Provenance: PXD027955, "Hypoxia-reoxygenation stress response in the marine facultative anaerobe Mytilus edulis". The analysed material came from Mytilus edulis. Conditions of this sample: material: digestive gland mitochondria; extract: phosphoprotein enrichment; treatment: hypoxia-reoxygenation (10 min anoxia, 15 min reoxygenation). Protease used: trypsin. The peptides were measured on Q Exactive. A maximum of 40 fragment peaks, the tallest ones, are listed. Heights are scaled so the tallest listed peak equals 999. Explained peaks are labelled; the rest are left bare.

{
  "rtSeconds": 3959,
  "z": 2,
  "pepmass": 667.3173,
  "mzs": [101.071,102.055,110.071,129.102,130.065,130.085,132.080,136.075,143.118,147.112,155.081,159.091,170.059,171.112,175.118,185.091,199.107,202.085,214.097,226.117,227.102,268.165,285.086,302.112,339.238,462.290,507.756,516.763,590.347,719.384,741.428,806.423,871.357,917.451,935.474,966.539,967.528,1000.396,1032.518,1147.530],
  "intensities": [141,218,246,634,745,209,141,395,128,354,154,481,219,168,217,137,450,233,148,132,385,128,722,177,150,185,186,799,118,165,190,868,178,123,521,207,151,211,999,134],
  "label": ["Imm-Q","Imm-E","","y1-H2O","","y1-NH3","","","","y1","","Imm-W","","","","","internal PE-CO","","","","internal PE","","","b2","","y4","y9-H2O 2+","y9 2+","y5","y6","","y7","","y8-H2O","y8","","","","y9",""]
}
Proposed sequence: WDPESEQTTLK
Posterior probability: 0.99
Modified residues: none | Chemical formula: C58H88N14O22 | Precursor error: +0.2 ppm | Intensity explained: 58% | Bond coverage: 7 of 10 | Observed mass: 1332.620 Da | Residues whose order the peaks leave open: W1-D2, T8-L10